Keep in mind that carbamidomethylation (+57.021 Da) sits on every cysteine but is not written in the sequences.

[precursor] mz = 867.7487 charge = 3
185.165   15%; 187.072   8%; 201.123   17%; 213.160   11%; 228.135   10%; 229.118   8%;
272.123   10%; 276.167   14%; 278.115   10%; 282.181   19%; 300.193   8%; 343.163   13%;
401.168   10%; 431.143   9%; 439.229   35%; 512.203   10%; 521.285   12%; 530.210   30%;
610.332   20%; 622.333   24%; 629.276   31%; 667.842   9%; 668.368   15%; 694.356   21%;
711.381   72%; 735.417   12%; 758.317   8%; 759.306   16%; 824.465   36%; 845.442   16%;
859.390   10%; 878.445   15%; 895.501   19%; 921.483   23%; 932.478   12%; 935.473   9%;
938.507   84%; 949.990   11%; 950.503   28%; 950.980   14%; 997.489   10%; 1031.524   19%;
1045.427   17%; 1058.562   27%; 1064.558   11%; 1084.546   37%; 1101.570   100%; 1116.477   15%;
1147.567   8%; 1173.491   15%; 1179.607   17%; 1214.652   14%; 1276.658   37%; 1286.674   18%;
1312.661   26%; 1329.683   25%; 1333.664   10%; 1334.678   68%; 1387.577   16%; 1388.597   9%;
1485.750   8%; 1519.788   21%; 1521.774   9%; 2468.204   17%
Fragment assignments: 276.167 -> y2 +TR; 439.229 -> y3 +Y; 610.332 -> y4 +K(+43.01); 711.381 -> y5 +T; 824.465 -> y6 +L; 938.507 -> y7 +N; 1101.570 -> y8 +Y; 1214.652 -> y9 +I; 1329.683 -> y10 +D; 401.168 -> b4; 530.210 -> b5 +E; 629.276 -> b6 +V; 758.317 -> b7 +E; 1045.427 -> b10 +TGE; 1116.477 -> b11 +A; 1173.491 -> b12 +G; 1387.577 -> b14 +VD; 694.356 -> y5-NH3; 921.483 -> y7-NH3; 1084.546 -> y8-NH3; 1312.661 -> y10-NH3; 512.203 -> b5-H2O; 187.072 -> int. AD; 201.123 -> int. EV-CO; 228.135 -> int. NL; 229.118 -> int. EV; 272.123 -> int. GVD; 278.115 -> int. YN; 343.163 -> int. AGVD; 431.143 -> int. ADDE
First choice: VADDEVETGEAGVDIYNLTK(+43.01)YTR (strong)
Modifications: carbamylation on K20
Monoisotopic mass: 2600.2242 Da
Mass error: +0.0 ppm
Matched intensity: 57%
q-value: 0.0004
Taxon: Pseudomonas aeruginosa
Observed mass: 2600.224 Da
Order not shown by the fragments: V1-D4, T8-E10, T22-R23

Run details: The origin of the sample is Pseudomonas aeruginosa BWHPSA046. Sample details: strain: PAO1; material: total cell lysate; extract: streptavidin enrichment of desthiobiotin-clicked proteins. Protein digestion was performed with trypsin. Spectra were acquired on Q Exactive Plus. Processing: isotope clusters collapsed and converted to charge 1; other peaks left as measured.